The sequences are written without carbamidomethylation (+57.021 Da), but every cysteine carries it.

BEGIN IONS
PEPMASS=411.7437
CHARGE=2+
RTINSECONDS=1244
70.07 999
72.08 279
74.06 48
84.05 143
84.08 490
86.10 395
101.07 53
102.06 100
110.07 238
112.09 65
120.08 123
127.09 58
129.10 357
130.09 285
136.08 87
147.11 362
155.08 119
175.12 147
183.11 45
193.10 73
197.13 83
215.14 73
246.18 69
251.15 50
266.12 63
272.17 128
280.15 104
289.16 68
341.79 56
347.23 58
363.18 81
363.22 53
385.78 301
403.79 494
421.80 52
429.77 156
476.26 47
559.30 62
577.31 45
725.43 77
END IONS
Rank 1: PGAHLTVK [high, 99%]
Modified residues: none; Explained intensity: 69%; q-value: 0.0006; Precursor neutral mass: 821.473 Da; Residues the ladder does not order: A3-H4
Fragment assignments: y1 +K 147.11, y2 +V 246.18, y3 +T 347.23, y7 725.43, y7^2+ 363.22, b2 +PG 155.08, b4 +AH 363.18, b5 +L 476.26, b6 +T 577.31, b6^2+ 289.16, y1-H2O 129.10, y1-NH3 130.09, b6-H2O 559.30, b6-H2O^2+ 280.15, a2 127.09, int. LT-H2O 197.13, int. LT 215.14, int. HL 251.15, int. GAH 266.12, P immonium 70.07, V immonium 72.08, T immonium 74.06, K-NH3 immonium 84.08, L/I immonium 86.10, H immonium 110.07

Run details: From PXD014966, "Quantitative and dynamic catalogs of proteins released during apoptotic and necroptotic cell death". The sample originates from Homo sapiens. Sample conditions: time: 7 h; method: label-free. Protease for the digest: trypsin. Peptides were fragmented with HCD.